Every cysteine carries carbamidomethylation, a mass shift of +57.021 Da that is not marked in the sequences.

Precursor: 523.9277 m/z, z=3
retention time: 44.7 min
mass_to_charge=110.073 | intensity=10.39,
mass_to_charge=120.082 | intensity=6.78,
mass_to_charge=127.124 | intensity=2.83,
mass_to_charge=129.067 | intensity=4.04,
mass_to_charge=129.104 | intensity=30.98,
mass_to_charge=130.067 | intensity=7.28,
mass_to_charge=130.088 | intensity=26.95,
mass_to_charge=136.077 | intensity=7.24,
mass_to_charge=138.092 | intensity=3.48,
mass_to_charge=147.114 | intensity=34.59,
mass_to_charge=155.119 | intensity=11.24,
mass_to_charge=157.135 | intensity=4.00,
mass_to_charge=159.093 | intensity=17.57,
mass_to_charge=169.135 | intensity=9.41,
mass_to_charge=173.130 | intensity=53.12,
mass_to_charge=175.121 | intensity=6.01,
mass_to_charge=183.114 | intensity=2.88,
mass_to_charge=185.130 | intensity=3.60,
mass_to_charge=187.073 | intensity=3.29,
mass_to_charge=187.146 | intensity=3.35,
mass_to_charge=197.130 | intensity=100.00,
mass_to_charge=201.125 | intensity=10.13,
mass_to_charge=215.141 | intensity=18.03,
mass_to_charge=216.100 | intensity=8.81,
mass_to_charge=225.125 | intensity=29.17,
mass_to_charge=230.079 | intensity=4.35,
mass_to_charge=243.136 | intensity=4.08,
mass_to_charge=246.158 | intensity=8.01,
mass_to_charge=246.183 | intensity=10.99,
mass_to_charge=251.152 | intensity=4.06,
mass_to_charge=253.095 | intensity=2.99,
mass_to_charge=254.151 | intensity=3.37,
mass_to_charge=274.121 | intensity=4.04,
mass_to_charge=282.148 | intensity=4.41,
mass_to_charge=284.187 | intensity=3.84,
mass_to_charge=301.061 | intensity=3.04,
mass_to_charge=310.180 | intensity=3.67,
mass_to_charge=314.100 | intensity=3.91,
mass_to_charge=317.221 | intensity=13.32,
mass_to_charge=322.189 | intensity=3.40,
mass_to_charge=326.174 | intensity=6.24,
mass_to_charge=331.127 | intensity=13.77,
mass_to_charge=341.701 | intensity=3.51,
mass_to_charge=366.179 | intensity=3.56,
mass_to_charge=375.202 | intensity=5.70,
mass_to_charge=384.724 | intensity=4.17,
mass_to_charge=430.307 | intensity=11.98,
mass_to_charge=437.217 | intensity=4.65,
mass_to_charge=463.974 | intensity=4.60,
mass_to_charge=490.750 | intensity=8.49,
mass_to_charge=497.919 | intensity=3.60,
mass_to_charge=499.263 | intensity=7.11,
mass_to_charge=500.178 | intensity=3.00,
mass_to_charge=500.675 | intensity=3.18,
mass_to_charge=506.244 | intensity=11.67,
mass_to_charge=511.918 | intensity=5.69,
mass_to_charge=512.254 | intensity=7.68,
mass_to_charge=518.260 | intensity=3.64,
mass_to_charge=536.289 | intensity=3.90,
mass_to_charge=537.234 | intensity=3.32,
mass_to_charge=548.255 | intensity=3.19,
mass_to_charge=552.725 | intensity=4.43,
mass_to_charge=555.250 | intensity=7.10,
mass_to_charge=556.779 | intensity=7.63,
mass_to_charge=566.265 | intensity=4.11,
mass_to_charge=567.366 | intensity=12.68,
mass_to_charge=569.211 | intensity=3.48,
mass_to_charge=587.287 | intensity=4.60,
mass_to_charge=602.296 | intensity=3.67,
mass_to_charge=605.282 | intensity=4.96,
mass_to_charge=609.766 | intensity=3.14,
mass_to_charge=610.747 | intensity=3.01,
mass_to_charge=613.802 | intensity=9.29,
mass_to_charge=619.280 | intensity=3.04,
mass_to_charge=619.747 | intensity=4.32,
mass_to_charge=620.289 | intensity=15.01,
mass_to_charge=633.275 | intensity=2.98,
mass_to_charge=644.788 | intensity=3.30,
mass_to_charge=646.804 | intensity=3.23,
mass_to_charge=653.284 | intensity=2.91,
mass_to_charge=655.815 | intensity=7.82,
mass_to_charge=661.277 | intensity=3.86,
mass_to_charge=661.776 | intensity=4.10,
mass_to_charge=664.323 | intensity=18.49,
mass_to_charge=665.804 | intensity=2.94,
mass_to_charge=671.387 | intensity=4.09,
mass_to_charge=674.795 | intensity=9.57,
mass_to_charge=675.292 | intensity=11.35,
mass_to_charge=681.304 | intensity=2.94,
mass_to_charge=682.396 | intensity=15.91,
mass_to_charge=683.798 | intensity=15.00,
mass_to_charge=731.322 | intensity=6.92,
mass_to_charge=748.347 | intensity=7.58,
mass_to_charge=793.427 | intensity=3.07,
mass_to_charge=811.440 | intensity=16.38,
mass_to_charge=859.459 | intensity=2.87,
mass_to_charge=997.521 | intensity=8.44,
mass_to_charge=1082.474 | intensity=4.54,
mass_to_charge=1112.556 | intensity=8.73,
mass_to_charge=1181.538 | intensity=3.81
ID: [Acetyl]-SLTNDWEDHLAVK
Confidence in the match: 0.99
Modified residues: acetylation on the N-terminus
Elemental formula: C69H104N18O24
Calculated mass: 1568.7471 Da
Precursor error: +9.0 ppm
Matched intensity: 44%
Bonds covered: 11 of 12
Order not shown by the fragments: S1-L2
Peak annotations: 147.114 y1, 246.183 y2, 317.221 y3, 430.307 y4, 567.366 y5, 284.187 y5^2, 682.396 y6, 341.701 y6^2, 811.440 y7, 997.521 y8, 499.263 y8^2, 1112.556 y9, 556.779 y9^2, 613.802 y10^2, 664.323 y11^2, 243.136 b2, 129.104 y1-H2O, 130.088 y1-NH3, 793.427 y7-H2O, 490.750 y8-NH3^2, 605.282 y10-NH3^2, 655.815 y11-NH3^2, 225.125 b2-H2O, 326.174 b3-H2O, 555.250 b5-H2O, 215.141 a2, 322.189 int. HLA, 331.127 int. TND, 366.179 int. DHL, 437.217 int. DHLA, 110.073 H immonium, 159.093 W immonium

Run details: The biological source of the sample is Homo sapiens. The digestion used trypsin. Ion dissociation was performed by HCD.